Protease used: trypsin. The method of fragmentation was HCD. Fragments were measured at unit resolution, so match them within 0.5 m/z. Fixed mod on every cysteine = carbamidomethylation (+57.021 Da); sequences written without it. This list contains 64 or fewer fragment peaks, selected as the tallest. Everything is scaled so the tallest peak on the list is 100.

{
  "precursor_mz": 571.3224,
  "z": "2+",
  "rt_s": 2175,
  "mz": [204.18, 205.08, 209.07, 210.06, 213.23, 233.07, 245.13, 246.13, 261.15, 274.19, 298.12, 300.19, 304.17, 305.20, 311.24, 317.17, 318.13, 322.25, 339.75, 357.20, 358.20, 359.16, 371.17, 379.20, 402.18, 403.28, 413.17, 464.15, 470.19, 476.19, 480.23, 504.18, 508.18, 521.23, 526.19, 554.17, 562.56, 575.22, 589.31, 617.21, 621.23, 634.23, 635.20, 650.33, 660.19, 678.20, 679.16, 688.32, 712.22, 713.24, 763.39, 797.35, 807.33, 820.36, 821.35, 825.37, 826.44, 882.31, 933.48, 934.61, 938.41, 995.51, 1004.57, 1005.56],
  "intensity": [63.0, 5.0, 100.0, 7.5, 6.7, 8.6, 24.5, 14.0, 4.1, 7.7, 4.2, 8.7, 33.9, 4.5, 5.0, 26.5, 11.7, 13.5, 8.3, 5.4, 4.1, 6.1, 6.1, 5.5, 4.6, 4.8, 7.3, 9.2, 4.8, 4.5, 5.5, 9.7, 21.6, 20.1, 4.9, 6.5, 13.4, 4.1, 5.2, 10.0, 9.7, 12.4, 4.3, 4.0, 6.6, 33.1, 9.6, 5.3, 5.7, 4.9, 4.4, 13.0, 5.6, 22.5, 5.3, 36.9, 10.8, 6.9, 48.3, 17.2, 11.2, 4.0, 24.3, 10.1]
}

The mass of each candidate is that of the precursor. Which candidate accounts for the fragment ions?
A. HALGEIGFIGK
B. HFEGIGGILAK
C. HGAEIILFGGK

Option A: HALGEIGFIGK.

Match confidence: firm
Assigned peaks:
209.07	b2
204.18	y2
933.48	y9
825.37	b8
304.17	b3-18
678.20	b7
317.17	y3
1004.57	y10
820.36	y8
508.18	b5
521.23	y5
934.61	y9 isotope
322.25	b3
562.56	parent-18^2
797.35	a8
634.23	y6
938.41	b9
826.44	b8 isotope
1005.56	y10 isotope
617.21	y6-17
504.18	y5-17
621.23	b6
679.16	b7 isotope
464.15	y4
300.19	y3-17
339.75	b7^2
660.19	b7-18
807.33	b8-18
379.20	b4
480.23	a5
821.35	y8 isotope
763.39	y7
635.20	y6 isotope
261.15	y5^2
995.51	b10
650.33	a7